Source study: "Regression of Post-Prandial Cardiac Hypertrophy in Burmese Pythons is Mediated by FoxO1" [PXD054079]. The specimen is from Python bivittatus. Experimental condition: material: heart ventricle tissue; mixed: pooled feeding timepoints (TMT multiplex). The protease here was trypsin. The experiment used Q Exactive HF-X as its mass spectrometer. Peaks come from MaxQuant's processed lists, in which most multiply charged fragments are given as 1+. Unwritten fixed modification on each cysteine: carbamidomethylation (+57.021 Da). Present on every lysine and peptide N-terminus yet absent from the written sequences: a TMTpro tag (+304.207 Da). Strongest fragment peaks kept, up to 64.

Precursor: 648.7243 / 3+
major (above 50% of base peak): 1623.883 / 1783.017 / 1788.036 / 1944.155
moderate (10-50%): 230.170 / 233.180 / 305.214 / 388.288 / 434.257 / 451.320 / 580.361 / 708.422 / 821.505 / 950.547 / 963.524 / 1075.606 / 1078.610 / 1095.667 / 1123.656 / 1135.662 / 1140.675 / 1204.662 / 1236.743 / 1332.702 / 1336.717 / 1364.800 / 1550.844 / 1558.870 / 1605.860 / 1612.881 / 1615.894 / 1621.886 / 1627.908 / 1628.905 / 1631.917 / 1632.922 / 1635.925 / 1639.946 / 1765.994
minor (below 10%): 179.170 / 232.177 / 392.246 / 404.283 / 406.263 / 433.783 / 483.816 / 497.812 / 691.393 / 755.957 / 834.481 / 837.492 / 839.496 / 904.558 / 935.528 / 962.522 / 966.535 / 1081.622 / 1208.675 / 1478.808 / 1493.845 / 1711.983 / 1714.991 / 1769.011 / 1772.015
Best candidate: EKQELQEK [firm]
Mods: only the fixed ones
Elemental formula: C67[13C]21H149N15[15N]6O26
Calculated mass: 1943.1509 Da
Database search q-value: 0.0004
Precursor neutral mass: 1943.151 Da
Order not shown by the fragments: none
Fragment matches: {"305.214": "cleaved tag", "406.263": "a1", "433.783": "b2++", "434.257": "b1", "451.320": "y1", "497.812": "b3++", "580.361": "y2", "691.393": "y3-NH3", "708.422": "y3", "755.957": "y7++", "821.505": "y4", "950.547": "y5", "1078.610": "y6", "1095.667": "a4", "1123.656": "b4", "1236.743": "b5", "1364.800": "b6", "1493.845": "b7", "1944.155": "p"}